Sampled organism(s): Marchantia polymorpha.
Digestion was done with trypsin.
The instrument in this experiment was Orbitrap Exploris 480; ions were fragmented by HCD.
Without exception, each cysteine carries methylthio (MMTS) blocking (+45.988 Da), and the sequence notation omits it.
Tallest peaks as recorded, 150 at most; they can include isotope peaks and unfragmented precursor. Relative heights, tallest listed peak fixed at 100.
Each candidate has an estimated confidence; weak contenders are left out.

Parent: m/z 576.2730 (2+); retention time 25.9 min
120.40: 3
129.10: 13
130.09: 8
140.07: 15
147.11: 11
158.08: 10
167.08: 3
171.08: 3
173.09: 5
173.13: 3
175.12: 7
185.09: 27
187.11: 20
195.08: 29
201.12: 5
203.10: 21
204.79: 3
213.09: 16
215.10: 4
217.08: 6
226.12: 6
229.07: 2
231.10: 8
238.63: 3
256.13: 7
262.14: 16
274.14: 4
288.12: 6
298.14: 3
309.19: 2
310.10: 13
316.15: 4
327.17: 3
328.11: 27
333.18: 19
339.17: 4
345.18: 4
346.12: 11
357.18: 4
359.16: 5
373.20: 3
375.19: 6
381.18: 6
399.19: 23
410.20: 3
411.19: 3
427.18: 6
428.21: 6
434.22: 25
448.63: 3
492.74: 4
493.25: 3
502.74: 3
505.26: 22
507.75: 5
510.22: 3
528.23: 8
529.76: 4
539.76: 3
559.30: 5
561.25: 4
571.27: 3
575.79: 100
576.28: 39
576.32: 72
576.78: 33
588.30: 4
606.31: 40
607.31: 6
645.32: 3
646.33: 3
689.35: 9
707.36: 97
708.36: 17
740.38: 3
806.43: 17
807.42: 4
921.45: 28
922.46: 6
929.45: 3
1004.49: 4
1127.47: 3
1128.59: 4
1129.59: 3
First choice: ETDVTTATADK, 0.99
Modified residues: none
Molecular formula: C46H78N12O22
Protein: Uncharacterized protein (MARPO_0081s0068, A0A2R6WKH0)
Taxon: Marchantia polymorpha
Precursor neutral mass: 1150.531 Da
Residues the ladder does not order: E1-T2
Fragment assignments: y7 707.36, y6 606.31, y9 921.45, b3-H2O 328.11, y4 434.22, y5 505.26, a2 203.10, int(DV-CO) 187.11, y3 333.18, y7 M+1 708.36, y8 806.43, y2 262.14, b2-H2O 213.09, y1-H2O 129.10, y1 147.11, b3 346.12, y7-H2O 689.35, b5-H2O 528.23, b2 231.10, y1-NH3 130.09, int(TTA-H2O) 256.13, b4-H2O 427.18, y9 M+1 922.46, int(TTAT) 375.19, int(TAD) 288.12, y6 M+1 607.31, int(TD) 217.08, int(VT) 201.12, int(TA) 173.09, int(ATAD) 359.16, y3-NH3 316.15, y10-H2O 1004.49, y7-H2O^2+ 345.18, y6-H2O 588.30, int(TTA) 274.14, int(DV) 215.10, int(VT-CO) 173.13, int(VTTA) 373.20